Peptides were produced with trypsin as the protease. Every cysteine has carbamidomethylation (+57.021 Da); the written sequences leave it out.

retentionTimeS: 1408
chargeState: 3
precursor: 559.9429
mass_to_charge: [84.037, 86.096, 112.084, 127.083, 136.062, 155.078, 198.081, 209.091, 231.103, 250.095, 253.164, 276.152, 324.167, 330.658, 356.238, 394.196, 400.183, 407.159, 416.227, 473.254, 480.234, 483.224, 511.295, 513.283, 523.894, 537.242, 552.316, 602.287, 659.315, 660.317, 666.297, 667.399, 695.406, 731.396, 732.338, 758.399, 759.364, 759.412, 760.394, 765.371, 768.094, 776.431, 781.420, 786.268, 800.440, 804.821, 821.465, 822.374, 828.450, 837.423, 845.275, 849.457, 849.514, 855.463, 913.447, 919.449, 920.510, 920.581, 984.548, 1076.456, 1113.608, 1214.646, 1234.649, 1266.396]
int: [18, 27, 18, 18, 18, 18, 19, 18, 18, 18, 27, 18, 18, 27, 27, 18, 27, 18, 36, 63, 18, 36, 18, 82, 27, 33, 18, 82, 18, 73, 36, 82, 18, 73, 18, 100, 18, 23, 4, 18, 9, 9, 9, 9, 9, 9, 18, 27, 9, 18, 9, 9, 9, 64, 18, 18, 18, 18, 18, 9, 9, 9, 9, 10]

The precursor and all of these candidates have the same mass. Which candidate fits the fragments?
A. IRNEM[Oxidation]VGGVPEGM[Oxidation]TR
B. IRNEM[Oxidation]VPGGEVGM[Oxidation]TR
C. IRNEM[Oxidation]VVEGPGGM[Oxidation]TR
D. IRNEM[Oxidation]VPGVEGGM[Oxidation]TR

Option D: IRNEM[Oxidation]VPGVEGGM[Oxidation]TR.

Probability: 0.99
Explained peaks: {"b4": 513.28, "y6-CH4SO": 602.29, "a6": 731.40, "b5": 660.32, "y5-CH4SO": 473.25, "y4-CH4SO": 416.23, "y6": 666.30, "y5": 537.24, "immonium L/I": 86.10, "b2-NH3": 253.16, "b5++": 330.66, "a3": 356.24, "y8": 822.37, "b2-NH3++": 127.08, "y4": 480.23, "b6": 759.36, "y7": 765.37, "b8": 913.45, "y9": 919.45, "b8-CH4SO": 849.46}